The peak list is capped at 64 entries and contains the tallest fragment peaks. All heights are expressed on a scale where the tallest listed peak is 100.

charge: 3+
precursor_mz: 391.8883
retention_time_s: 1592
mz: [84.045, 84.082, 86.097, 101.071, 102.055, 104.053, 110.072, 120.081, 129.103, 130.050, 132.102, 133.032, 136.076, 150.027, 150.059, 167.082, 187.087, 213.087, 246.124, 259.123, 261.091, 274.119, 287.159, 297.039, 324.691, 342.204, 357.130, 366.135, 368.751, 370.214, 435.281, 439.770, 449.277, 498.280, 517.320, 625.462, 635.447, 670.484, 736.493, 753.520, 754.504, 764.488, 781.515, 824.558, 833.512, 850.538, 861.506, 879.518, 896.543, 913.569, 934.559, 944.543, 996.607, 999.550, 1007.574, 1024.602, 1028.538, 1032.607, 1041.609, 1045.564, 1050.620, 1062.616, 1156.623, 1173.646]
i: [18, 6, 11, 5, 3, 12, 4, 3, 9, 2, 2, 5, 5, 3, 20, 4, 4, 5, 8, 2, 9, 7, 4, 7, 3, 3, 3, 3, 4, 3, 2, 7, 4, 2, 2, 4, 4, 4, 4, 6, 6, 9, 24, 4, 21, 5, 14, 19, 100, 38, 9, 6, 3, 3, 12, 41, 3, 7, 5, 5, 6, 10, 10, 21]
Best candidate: RRLKVQDQM, very likely, 90%
Calculated mass: 1172.6448 Da; Mass error: -1.5 ppm; Matched intensity: 55%; Bond coverage: 3 of 8; Protein match: Nucleoporin p54 (NUP54, Q7Z3B4); Location: 335-343; Species: Homo sapiens; Observed mass: 1172.643 Da; Residues whose order the peaks leave open: R1-Q6
Interpreted peaks: 896.543 b7, 1024.602 b8, 781.515 b6, 1173.646 precursor, 150.059 y1, 879.518 b7-NH3, 84.045 Q-NH3 immonium, 104.053 M immonium, 1007.574 b8-NH3, 86.097 L/I immonium, 261.091 y2-NH3, 764.488 b6-NH3, 439.770 b7-H2O++, 84.082 K-NH3 immonium, 753.520 a6, 101.071 Q immonium, 635.447 b5-H2O, 996.607 a8, 999.550 y8-H2O

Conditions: Organism: Homo sapiens. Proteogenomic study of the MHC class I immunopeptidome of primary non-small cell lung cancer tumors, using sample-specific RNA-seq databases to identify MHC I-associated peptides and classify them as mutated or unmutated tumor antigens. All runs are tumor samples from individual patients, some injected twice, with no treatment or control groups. Sample details: material: lung tumor tissue; clinical group: non-small cell lung carcinoma; extract: MHC class I immunoprecipitation (W6/32), eluted peptides. Protease: none. The mass spectrometer was orbitrap.